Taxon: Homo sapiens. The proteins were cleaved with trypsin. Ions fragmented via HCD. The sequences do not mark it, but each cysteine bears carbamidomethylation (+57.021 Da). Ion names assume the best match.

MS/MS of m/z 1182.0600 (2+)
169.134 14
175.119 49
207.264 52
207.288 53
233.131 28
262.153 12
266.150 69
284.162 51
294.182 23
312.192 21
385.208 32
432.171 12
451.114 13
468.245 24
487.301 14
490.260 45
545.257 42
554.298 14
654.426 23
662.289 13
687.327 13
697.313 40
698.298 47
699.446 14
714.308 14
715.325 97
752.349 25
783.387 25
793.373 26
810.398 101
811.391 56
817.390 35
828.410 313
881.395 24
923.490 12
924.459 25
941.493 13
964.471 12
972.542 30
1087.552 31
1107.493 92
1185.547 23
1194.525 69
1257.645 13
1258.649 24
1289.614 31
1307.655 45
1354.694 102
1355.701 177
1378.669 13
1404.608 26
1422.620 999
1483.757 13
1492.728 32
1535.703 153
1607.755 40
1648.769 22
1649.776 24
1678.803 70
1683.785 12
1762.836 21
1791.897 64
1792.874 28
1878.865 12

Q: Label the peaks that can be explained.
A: 175.12 y1 +R, 262.15 y2 +S, 490.26 y4 +EV, 752.35 y6 +FD, 881.40 y7 +E, 1107.49 y9 +PE, 1194.53 y10 +S, 1422.62 y12 +PM, 1535.70 y13 +L, 1648.77 y14 +L, 1762.84 y15 +N, 284.16 b2 +(ac)-LQ, 385.21 b3 +T, 715.33 b6 +TDN, 828.41 b7 +L, 941.49 b8 +L, 1404.61 y12-18, 266.15 b2-18, 468.25 b4-18, 697.31 b6-18, 698.30 b6-17, 810.40 b7-18, 811.39 b7-17, 923.49 b8-18, 924.46 b8-17, 687.33 a6, 432.17 int TTDN, 1649.78 y14 isotope

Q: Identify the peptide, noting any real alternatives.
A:
1) (ac)-LQTTDNLLPMSPEEFDEVSR [99%]

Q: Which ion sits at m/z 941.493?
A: m/z 941.493 is b8: the first 8 residues (LQTTDNLL), charge 1+.

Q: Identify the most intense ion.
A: m/z 1422.620 = y12; the last 12 residues (PMSPEEFDEVSR), charge 1+.

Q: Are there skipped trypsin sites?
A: None present.